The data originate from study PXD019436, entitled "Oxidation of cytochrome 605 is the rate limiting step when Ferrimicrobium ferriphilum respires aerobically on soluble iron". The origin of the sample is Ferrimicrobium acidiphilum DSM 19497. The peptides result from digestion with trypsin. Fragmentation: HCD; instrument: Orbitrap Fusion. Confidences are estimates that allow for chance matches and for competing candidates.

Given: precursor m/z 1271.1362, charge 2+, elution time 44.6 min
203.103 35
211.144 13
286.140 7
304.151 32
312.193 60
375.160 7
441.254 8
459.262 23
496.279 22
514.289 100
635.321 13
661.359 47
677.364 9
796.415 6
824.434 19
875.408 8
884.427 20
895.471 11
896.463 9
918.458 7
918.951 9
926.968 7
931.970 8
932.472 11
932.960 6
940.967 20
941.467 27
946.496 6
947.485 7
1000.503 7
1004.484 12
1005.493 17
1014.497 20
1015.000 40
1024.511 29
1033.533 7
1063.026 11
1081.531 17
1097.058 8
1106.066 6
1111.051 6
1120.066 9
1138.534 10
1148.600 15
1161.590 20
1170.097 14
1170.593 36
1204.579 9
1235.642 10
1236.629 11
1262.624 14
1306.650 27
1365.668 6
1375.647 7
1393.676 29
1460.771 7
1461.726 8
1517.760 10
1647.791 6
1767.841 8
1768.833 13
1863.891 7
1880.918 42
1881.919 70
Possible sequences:
1) VKGGTAYFAEGPGASPNYIFPLTPS (almost certain, 99%)
Calculated mass: 2540.2587 Da | Precursor mass error: -0.4 ppm | Intensity explained: 74% | Bonds covered: 13 of 24 | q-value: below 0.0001 | Peptide ends: one end was not made by the enzyme
What each peak is:
203.103,y2
211.144,b2-NH3
286.140,y3-H2O
304.151,y3
312.193,internal PLT
459.262,internal FPLT
635.321,internal PNYIF
661.359,y6
677.364,b7
824.434,b8
875.408,b18-H2O^2
884.427,b18^2
895.471,b9
931.970,b19-H2O^2
932.472,b19-H2O^2 13C
940.967,b19^2
941.467,b19^2 13C
1005.493,b20-H2O^2
1014.497,b20^2
1015.000,b20^2 13C
1024.511,b10
1033.533,y9-H2O
1063.026,b21^2
1081.531,b11
1111.051,b22-NH3^2
1148.600,y10
1161.590,b23-NH3^2
1170.097,b23^2
1170.593,b23^2 13C
1235.642,y11
1262.624,precursor-NH3^2
1306.650,b14
1393.676,b15
1517.760,y15
1767.841,b18
1768.833,b18 13C
1863.891,b19-NH3
1880.918,b19
1881.919,b19 13C